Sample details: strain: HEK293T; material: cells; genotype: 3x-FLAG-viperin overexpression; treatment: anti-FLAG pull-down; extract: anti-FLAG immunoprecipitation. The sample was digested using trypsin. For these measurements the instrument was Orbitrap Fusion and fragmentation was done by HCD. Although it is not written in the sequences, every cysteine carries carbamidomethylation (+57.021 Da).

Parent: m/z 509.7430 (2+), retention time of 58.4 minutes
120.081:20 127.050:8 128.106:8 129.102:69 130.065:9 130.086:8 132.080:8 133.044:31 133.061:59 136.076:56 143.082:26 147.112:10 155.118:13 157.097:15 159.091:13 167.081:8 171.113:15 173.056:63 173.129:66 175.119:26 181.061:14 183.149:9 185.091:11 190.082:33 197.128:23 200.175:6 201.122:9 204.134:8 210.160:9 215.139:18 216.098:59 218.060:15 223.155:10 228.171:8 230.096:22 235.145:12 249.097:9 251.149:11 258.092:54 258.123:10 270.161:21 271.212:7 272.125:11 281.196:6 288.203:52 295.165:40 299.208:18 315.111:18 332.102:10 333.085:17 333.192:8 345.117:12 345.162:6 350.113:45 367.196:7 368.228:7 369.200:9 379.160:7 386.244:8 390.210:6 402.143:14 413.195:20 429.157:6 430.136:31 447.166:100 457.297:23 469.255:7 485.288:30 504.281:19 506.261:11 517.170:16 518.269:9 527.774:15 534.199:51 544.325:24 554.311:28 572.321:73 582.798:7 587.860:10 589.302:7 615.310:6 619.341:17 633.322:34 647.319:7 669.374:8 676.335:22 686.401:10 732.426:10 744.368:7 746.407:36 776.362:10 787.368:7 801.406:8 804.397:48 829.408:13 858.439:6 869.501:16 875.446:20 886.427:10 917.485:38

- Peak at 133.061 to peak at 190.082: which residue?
  The interval measures 57.021 and matches glycine (G), residue mass 57.021.

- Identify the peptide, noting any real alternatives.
  KVAWSPCGN [99%]

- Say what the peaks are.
  133.061 [y(1)], 190.082 [y(2)], 350.113 [y(3)], 447.166 [y(4)], 534.199 [y(5)], 228.171 [b(2)], 299.208 [b(3)], 485.288 [b(4)], 572.321 [b(5)], 669.374 [b(6)], 829.408 [b(7)], 886.427 [b(8)], 173.056 [y(2)-NH3], 332.102 [y(3)-H2O], 333.085 [y(3)-NH3], 429.157 [y(4)-H2O], 430.136 [y(4)-NH3], 517.170 [y(5)-NH3], 210.160 [b(2)-H2O], 281.196 [b(3)-H2O], 554.311 [b(5)-H2O], 200.175 [a(2)], 271.212 [a(3)], 544.325 [a(5)], 801.406 [a(7)], 315.111 [int. PCG], 402.143 [int. SPCG], 133.044 [immonium C(cam)], 159.091 [immonium W]

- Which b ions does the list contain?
  b2, b3, b4, b5, b6, b7 and b8.

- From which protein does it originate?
  Probable cytosolic iron-sulfur protein assembly protein CIAO1 (CIAO1, O76071), residues 66 to 74.